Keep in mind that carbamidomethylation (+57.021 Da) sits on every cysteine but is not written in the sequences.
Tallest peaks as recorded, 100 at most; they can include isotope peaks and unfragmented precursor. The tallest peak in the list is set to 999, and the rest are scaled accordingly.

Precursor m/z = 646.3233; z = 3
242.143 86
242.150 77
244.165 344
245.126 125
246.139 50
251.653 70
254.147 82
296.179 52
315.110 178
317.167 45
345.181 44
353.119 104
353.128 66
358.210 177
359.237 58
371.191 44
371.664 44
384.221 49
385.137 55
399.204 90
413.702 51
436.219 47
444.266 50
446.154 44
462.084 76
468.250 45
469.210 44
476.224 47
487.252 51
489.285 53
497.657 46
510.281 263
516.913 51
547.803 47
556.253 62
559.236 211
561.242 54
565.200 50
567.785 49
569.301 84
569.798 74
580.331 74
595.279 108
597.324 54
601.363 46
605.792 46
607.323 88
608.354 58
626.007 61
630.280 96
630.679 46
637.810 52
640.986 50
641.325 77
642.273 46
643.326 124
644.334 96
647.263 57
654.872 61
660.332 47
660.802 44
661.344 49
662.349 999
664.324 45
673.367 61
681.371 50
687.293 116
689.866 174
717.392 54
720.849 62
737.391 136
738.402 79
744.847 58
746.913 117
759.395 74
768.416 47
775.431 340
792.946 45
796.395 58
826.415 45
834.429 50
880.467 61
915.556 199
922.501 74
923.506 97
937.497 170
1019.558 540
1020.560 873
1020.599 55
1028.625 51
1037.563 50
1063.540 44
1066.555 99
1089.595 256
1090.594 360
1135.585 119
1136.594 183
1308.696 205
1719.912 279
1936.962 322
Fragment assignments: {"244.165": "y2", "315.110": "b3", "446.154": "b4", "559.236": "b5", "569.301": "y11 2+", "569.798": "y11 2+ isotope", "608.354": "y6", "630.280": "b6", "687.293": "b7", "689.866": "y14 2+", "737.391": "y7", "880.467": "y18-NH3 2+", "937.497": "y9", "1066.555": "y10", "1719.912": "y17", "1936.962": "precursor"}
Best match: CGPMLAGLAESLEHGAVPK (99%)
Formula: C83H137N23O26S2 | Explained intensity: 22% | Bond coverage: 12 of 18 | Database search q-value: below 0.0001 | Protein: Fumarylacetoacetase superfamily protein (CCNA_02614, A0A0H3CB03) | Protein's organism: Caulobacter vibrioides | Measured neutral mass: 1935.948 Da | Order taken from the database: C1-G2, S11-L12, H14-V17, P18-K19
Another precursor seems to contribute: ISAPFIPFAAEK, 2+, precursor 645.86. Ions: y6 662.349, y7 775.431, y8 922.501, y9 1019.558, y10 1090.594

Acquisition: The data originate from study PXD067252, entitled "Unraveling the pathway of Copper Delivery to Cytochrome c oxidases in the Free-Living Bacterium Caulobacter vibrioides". The sample under study is from Caulobacter vibrioides NA1000. Sample details: strain: NA1000; material: whole cells. Proteins were proteolysed with trypsin. The instrument was timsTOF Pro.